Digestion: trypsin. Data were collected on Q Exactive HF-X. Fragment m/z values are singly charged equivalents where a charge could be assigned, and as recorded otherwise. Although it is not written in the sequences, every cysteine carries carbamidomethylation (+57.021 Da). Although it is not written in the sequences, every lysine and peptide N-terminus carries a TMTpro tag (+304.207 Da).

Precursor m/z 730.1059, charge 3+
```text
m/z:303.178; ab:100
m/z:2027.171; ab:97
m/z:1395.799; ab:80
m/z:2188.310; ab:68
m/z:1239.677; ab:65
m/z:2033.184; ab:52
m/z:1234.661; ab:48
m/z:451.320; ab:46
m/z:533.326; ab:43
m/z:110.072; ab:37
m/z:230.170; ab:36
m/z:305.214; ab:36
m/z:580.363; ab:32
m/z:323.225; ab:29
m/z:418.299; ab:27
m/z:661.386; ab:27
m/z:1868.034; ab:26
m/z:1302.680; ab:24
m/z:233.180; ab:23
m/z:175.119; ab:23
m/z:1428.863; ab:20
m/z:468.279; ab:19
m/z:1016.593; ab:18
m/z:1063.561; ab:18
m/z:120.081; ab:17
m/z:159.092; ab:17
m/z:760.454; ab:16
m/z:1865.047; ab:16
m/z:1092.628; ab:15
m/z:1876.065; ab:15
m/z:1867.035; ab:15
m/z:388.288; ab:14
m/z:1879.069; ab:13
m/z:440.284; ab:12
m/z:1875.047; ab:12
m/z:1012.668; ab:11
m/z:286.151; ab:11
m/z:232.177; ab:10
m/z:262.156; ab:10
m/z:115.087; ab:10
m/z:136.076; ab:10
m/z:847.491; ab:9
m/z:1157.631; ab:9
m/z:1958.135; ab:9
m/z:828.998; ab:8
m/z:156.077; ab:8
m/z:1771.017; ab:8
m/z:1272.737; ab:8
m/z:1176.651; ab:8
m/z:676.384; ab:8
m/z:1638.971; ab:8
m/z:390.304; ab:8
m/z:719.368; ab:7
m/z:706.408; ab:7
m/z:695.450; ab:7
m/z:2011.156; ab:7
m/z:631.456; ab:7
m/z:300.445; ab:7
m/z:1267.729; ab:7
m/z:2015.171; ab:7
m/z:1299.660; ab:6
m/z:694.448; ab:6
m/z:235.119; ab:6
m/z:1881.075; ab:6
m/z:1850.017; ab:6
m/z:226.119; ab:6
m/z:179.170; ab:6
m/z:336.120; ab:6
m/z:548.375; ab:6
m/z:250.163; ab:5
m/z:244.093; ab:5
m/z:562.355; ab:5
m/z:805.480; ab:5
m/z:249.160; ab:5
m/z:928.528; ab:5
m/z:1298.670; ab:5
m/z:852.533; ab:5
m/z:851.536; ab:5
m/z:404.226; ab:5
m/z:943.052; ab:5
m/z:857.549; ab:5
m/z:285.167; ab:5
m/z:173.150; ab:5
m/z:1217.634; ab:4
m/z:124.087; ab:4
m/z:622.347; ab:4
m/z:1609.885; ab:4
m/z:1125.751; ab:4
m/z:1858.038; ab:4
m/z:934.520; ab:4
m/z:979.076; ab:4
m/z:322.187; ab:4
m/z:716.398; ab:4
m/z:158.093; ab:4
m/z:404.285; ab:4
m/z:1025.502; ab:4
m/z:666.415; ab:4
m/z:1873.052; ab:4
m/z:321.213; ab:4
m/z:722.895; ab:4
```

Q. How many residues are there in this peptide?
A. The peptide has 11 residues.

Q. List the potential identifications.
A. LDQVSSEIKEK
Confidence: 0.99
Could also be: n/a

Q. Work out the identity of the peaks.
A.
whole tag	305.21
a1	390.30
b1	418.30
y1	451.32
b2	533.33
y2-18	562.36
y2	580.36
b3	661.39
b4	760.45
b5	847.49
b6	934.52
y3	1012.67
b7	1063.56
y4	1125.75
b8	1176.65
y7	1428.86
y9-17	1638.97
y10	1771.02
parent	2188.31

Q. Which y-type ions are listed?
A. y1, y2, y3, y4, y7 and y10.

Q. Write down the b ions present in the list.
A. b1, b2, b3, b4, b5, b6, b7 and b8.